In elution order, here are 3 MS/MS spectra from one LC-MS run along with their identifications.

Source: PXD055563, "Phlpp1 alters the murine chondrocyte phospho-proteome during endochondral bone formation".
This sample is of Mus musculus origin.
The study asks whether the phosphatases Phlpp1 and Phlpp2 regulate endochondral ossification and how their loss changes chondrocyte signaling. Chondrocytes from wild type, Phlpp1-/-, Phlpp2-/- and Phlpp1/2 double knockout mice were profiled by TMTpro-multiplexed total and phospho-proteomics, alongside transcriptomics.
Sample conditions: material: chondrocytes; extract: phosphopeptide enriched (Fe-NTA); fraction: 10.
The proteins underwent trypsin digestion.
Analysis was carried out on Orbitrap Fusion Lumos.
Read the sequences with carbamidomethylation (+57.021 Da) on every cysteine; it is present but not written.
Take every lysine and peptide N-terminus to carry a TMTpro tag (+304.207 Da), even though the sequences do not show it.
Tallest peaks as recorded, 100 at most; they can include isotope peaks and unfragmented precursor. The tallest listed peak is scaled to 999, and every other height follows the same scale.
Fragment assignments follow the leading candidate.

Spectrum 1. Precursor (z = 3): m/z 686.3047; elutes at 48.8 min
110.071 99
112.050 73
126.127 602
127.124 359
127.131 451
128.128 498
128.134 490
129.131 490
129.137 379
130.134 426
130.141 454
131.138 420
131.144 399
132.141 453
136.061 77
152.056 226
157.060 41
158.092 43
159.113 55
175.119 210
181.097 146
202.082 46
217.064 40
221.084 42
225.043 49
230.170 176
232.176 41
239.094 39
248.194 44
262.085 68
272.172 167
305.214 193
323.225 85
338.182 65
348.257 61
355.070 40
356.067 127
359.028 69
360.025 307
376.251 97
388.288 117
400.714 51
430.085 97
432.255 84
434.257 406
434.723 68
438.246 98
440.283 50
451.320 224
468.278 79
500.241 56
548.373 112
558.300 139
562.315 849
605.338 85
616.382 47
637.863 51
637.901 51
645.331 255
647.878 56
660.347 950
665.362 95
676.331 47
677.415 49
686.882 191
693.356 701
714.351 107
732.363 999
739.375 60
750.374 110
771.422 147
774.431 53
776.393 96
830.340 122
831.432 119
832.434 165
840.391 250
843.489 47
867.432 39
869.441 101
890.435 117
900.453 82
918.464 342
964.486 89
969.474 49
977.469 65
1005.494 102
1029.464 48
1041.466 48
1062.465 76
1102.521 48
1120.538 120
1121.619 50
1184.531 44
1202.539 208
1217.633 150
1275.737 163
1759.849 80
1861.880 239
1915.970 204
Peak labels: 175.119 y1+ | 432.255 y4+ | 830.340 y8+ | 434.257 b1+ | 562.315 b2+ | 693.356 b3+ | 840.391 b4+ | 1041.466 b6+ | 158.092 y1-NH3+ | 558.300 y6-H3PO4+ | 645.331 y7-H3PO4+ | 732.363 y8-H3PO4+ | 831.432 y9-H3PO4+ | 918.464 y10-H3PO4+ | 1005.494 y11-H3PO4+ | 676.331 b3-NH3+ | 776.393 b4-CH4SO+ | 890.435 b5-CH4SO+ | 977.469 b6-CH4SO+ | 665.362 a3+ | 305.214 cleaved tag | 126.127 reporter | 127.124 reporter | 127.131 reporter | 128.128 reporter | 128.134 reporter | 129.131 reporter | 129.137 reporter | 130.134 reporter | 130.141 reporter | 131.138 reporter | 131.144 reporter | 132.141 reporter
Likeliest peptide: EQMM[Oxidation]NSSVSSGS[Phospho]GSLR, probable, 90%

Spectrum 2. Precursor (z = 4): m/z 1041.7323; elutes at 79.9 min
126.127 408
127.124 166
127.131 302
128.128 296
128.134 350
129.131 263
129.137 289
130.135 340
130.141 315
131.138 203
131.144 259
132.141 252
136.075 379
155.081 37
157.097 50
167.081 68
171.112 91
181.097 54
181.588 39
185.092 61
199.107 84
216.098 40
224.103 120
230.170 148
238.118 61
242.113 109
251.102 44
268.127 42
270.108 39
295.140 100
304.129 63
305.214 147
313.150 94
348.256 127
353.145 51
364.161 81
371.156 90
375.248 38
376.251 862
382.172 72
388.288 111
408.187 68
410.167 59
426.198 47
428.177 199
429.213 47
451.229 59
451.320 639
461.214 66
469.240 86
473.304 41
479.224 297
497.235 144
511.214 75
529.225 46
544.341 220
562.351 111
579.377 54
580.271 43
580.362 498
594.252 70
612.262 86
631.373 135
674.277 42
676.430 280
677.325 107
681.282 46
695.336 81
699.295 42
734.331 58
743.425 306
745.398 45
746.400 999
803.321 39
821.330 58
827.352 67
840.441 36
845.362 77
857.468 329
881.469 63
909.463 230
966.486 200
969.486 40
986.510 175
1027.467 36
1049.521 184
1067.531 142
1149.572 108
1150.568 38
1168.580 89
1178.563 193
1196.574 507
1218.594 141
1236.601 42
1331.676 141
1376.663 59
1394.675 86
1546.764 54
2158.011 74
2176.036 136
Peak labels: 451.320 y1+ | 580.362 y2+ | 743.425 y3+ | 857.468 y4+ | 986.510 y5+ | 1149.572 y6+ | 376.251 b1+ | 473.304 b2+ | 544.341 b3+ | 631.373 b4+ | 746.400 b5+ | 909.463 b6+ | 966.486 b7+ | 1067.531 b8+ | 1196.574 b9+ | 1394.675 b11+ | 562.351 y2-H2O+ | 840.441 y4-NH3+ | 969.486 y5-NH3+ | 1218.594 y7-H3PO4+ | 1331.676 y8-H3PO4+ | 1546.764 y10-H3PO4+ | 2176.036 y17-H3PO4+ | 1049.521 b8-H2O+ | 1178.563 b9-H2O+ | 1376.663 b11-H2O+ | 348.256 a1+ | 881.469 a6+ | 1168.580 a9+ | 155.081 int(GP) | 157.097 int(PS-CO) | 167.081 int(PS-H2O) | 171.112 int(PT-CO) | 181.097 int(PT-H2O) | 185.092 int(PS) | 199.107 int(PT) | 216.098 int(SQ) | 224.103 int(PSG-H2O) | 242.113 int(PSG) | 313.150 int(GPSA) | 371.156 int(PASD) | 426.198 int(PSGPS) | 428.177 int(PGGTD) | 497.235 int(PSGPSA) | 529.225 int(PGGTDT) | 136.075 immonium Y | 305.214 cleaved tag | 126.127 reporter | 127.124 reporter | 127.131 reporter | 128.128 reporter | 128.134 reporter | 129.131 reporter | 129.137 reporter | 130.135 reporter | 130.141 reporter | 131.138 reporter | 131.144 reporter | 132.141 reporter | 1150.568 y6+ isotope
Likeliest peptide: APASDYGTEPTPSGPSAPGGTDTTSQLS[Phospho]YENYEK, secure, 98%

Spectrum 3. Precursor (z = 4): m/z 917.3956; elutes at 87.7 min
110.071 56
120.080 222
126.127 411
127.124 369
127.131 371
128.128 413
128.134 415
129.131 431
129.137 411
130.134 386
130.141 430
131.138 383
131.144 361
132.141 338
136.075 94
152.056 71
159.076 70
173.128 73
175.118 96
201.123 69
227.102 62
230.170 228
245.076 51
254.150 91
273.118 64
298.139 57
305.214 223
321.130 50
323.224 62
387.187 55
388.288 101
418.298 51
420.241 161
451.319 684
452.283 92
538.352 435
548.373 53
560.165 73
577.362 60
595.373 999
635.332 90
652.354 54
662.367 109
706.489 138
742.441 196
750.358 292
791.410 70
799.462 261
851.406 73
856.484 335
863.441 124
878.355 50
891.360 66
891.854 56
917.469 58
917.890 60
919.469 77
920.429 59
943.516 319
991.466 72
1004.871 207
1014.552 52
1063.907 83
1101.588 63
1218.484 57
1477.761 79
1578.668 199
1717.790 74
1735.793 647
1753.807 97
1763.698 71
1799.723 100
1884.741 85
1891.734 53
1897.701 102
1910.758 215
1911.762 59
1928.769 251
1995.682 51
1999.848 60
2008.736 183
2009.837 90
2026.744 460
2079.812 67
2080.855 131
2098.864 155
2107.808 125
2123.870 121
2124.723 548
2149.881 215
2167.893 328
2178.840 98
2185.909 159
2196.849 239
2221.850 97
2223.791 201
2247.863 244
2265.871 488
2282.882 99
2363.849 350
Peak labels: 451.319 y1+ | 538.352 y2+ | 595.373 y3+ | 742.441 y4+ | 799.462 y5+ | 856.484 y6+ | 943.516 y7+ | 1014.552 y8+ | 1101.588 y9+ | 420.241 b1+ | 635.332 b3+ | 750.358 b4+ | 851.406 b5+ | 1218.484 b8+ | 1995.682 b14+ | 2124.723 b15+ | 2223.791 b16+ | 577.362 y3-H2O+ | 920.429 b6-H3PO4+ | 991.466 b7-H3PO4+ | 1897.701 b14-H3PO4+ | 2026.744 b15-H3PO4+ | 2196.849 b17-H3PO4+ | 2363.849 b18-H2O+ | 159.076 int(AS) | 173.128 int(SL-CO) | 201.123 int(SL) | 245.076 int(DE) | 273.118 int(ASGG) | 387.187 int(EVAS) | 110.071 immonium H | 120.080 immonium F | 305.214 cleaved tag | 126.127 reporter | 127.124 reporter | 127.131 reporter | 128.128 reporter | 128.134 reporter | 129.131 reporter | 129.137 reporter | 130.134 reporter | 130.141 reporter | 131.138 reporter | 131.144 reporter | 132.141 reporter
Likeliest peptide: DSQDTS[Phospho]AEQS[Phospho]DHDDEVASLASASGGFGSK, probable, 95%